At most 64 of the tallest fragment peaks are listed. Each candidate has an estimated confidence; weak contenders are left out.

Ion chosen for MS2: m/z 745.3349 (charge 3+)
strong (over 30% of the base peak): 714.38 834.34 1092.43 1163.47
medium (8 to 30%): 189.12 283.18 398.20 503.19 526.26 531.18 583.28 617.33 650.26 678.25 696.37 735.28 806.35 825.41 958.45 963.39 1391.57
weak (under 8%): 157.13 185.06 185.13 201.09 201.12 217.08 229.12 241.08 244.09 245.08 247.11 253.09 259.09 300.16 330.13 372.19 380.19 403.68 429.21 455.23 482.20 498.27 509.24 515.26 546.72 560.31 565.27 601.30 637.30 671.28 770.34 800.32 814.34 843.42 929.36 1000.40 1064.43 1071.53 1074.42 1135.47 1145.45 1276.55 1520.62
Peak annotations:
189.12: y2
560.31: y6
617.33: y7
714.38: y8
843.42: y9
958.45: y10
1071.53: y11
531.18: b4
678.25: b5
735.28: b6
834.34: b7
963.39: b8
482.20: b8++
1092.43: b9
546.72: b9++
1163.47: b10
1276.55: b11
1391.57: b12
1520.62: b13
696.37: y8-H2O
825.41: y9-H2O
1074.42: b9-H2O
1145.45: b10-H2O
503.19: a4
650.26: a5
806.35: a7
1064.43: a9
1135.47: a10
157.13: AL-CO internal
185.13: AL internal
201.09: EA internal
201.12: VE-CO internal
217.08: DE-CO internal
229.12: VE internal
241.08: EE-H2O internal
244.09: DGA internal
245.08: DE internal
253.09: DH internal
259.09: EE internal
283.18: PGK internal
300.16: ALD internal
330.13: EEA internal
372.19: KDGA internal
398.20: PGKD internal
455.23: PGKDG internal
526.26: PGKDGA internal
ID: YDDHFGVEEALDEPGKDGAGL [almost certain, 99%]
Theoretical neutral mass: 2232.9811 Da
Mass error: +0.8 ppm
Intensity explained: 87%
Bond coverage: 13 of 20
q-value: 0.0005
Protein: Alpha-mannosidase (aman-1, Q20829)
Position in protein: 785-805
Taxon: Caenorhabditis elegans
Precursor neutral mass: 2232.983 Da
Residues the ladder does not order: Y1-H4, K16-A19, G20-L21

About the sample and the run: The sample material stems from Caenorhabditis elegans. The sample: strain: syp-4::ha(ie29); gfp::cosa-1(meIs8); genotype: HA-tagged SYP-4, GFP-tagged COSA-1; material: meiotic nuclei from germline; time: young adult (48 hours after L1); medium: peptone-enriched nematode growth medium with E. coli OP50; treatment: bait: anti-HA antibody (SYP-4::HA); extract: anti-HA immunoprecipitation, in-gel digestion. The proteins underwent chymotrypsin digestion.